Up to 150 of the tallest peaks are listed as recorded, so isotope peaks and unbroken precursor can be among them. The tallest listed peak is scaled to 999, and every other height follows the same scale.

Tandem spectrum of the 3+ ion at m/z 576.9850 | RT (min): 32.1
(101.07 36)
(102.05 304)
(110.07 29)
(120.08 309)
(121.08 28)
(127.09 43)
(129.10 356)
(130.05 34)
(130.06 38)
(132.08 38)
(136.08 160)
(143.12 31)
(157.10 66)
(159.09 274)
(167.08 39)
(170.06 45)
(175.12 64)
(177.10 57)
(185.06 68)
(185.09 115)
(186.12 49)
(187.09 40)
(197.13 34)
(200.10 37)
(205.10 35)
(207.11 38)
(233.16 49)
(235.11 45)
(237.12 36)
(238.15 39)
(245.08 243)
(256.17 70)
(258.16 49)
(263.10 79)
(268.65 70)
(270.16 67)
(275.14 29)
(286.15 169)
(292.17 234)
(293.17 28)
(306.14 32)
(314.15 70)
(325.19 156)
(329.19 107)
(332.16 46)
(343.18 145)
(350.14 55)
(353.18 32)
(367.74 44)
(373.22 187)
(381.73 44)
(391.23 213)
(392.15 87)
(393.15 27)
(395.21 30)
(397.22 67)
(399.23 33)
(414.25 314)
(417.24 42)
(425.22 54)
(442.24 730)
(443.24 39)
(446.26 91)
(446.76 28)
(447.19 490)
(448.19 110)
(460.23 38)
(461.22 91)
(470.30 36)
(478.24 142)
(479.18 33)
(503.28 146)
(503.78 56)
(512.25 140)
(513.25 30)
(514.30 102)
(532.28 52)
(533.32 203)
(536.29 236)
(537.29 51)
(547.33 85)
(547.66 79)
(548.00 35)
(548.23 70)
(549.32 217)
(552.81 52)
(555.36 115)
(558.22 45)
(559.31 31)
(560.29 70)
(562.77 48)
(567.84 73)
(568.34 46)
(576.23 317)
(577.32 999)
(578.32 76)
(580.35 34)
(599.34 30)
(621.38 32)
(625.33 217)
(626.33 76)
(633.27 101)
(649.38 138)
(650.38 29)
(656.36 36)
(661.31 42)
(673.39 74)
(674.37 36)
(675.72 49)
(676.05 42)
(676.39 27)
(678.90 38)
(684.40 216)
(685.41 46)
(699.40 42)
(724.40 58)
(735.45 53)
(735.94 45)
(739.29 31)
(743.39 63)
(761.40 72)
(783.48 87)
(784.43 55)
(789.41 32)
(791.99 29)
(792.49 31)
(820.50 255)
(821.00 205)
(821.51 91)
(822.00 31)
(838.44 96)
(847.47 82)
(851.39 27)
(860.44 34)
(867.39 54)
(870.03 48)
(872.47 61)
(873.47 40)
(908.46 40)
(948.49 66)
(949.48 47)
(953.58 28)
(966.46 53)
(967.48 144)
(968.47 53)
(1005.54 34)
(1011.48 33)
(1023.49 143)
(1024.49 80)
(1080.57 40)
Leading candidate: RLEHLIENVLSYSR
Match confidence: confident, 99%
Error: +0.8 ppm | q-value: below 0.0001 | Protein: histidine kinase (Amuc_1727, B2UMI9) | Residues: 368-381 | Organism: Akkermansia muciniphila | Observed mass: 1727.933 Da | Stretches of unproven order: R1-E3, Y12-S13
Peak annotations: 102.05 imm(E) | 110.07 imm(H) | 127.09 b2-NH3++ | 136.08 imm(Y) | 175.12 y1 | 268.65 b4++ | 325.19 b5++ | 373.22 b6-NH3++ | 381.73 b6++ | 399.23 b3 | 425.22 y3 | 446.26 b7++ | 446.76 b7++ M+1 | 503.28 b8++ | 503.78 b8++ M+1 | 512.25 y4 | 513.25 y4 M+1 | 536.29 b4 | 537.29 b4 M+1 | 552.81 b9++ | 621.38 a5 | 625.33 y5 | 626.33 y5 M+1 | 649.38 b5 | 650.38 b5 M+1 | 724.40 y6 | 838.44 y7 | 949.48 y8-H2O | 967.48 y8 | 1005.54 b8 | 1080.57 y9

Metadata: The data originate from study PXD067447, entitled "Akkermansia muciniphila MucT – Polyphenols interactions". Sample species: Akkermansia muciniphila ATCC BAA-835. The sample: strain: MucT (ATCC BAA-835); material: cells; medium: basal medium; treatment: vehicle control; time: 12 h. Protease used: trypsin. The mass spectrometer used was Orbitrap Exploris 480, with HCD as the fragmentation method.